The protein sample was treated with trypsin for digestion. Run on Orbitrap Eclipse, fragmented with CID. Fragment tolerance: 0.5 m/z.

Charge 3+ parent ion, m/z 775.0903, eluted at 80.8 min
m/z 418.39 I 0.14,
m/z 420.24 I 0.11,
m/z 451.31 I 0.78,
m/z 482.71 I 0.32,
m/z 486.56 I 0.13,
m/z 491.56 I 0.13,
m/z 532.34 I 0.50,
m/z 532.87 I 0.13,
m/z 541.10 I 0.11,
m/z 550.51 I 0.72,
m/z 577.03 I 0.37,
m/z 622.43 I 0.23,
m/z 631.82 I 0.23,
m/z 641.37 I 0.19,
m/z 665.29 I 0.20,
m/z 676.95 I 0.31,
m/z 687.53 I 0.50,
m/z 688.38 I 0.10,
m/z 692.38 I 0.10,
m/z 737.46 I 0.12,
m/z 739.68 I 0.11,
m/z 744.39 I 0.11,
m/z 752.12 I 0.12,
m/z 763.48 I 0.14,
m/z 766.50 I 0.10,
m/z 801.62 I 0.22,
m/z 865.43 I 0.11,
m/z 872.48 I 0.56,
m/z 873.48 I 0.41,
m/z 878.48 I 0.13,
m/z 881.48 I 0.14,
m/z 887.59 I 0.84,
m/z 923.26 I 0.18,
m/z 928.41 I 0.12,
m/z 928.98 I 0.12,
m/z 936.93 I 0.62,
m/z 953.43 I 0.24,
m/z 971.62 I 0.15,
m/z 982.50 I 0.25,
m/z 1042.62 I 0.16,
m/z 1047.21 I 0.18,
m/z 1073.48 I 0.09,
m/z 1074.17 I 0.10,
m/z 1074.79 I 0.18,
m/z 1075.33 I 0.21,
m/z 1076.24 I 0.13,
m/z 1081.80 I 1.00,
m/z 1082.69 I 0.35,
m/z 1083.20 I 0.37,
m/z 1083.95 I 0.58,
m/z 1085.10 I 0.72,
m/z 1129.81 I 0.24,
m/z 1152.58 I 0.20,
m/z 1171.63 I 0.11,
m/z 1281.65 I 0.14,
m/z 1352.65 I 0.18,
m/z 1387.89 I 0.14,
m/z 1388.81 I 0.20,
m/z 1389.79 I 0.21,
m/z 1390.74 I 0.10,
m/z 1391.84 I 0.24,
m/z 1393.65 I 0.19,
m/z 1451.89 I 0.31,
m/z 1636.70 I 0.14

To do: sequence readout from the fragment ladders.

A neutral mass of 2322.249 Da follows from the precursor at m/z 775.0903 with charge 3+.

Here is the y series, read from the C-terminus and starting from water plus a proton (19.018):
y1 451.31: +432.29 = K(+304.21)
y2 550.51: +99.20 = V
y3 687.53: +137.02 = H
y4 801.62: +114.09 = N
y5 872.48: +70.86 = A
y6 971.62: +99.14 = V
y7 1042.62: +71.00 = A
y8 1171.63: +129.01 = E
The whole peptide (MH+) lies 1151.63 above the last y ion, matching a gap, not read here

b series from the N-terminal end, starting value H+ (1.007):
b1 418.39: +417.38 = L/I with the terminal +304.21
b3 665.29: +246.90 = a gap consistent with C(+57.02) + S
b5 881.48: +216.19 = a gap consistent with D + T, or E + S
b6 982.50: +101.02 = T
b7 1081.80: +99.30 = V
b8 1152.58: +70.78 = A
b9 1281.65: +129.07 = E
b10 1352.65: +71.00 = A
b11 1451.89: +99.24 = V

Together the steps give [TMTpro]-L[gap 246.90][gap 216.19]TVAEAVANHVK[TMTpro], with each open stretch written as its mass. Leu and Ile weigh the same, so both are written L.

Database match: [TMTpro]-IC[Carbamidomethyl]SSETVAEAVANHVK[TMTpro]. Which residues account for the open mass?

C[Carbamidomethyl]S weighs 247.063, for the gap of 246.90.
SE weighs 216.075, for the gap of 216.19.
Its calculated mass is 2322.250 Da, and the precursor gives 2322.249.

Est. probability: 99%
Peak assignments: 451.31 y1; 550.51 y2; 687.53 y3; 801.62 y4; 872.48 y5; 971.62 y6; 486.56 y6 2+; 1042.62 y7; 1171.63 y8; 953.43 y15 2+; 418.39 b1; 665.29 b3; 881.48 b5; 982.50 b6; 1081.80 b7; 1152.58 b8; 577.03 b8 2+; 1281.65 b9; 641.37 b9 2+; 1352.65 b10; 676.95 b10 2+; 1451.89 b11; 887.59 b14 2+; 936.93 b15 2+; 878.48 b14-H2O 2+; 688.38 y3 isotope; 1082.69 b7 isotope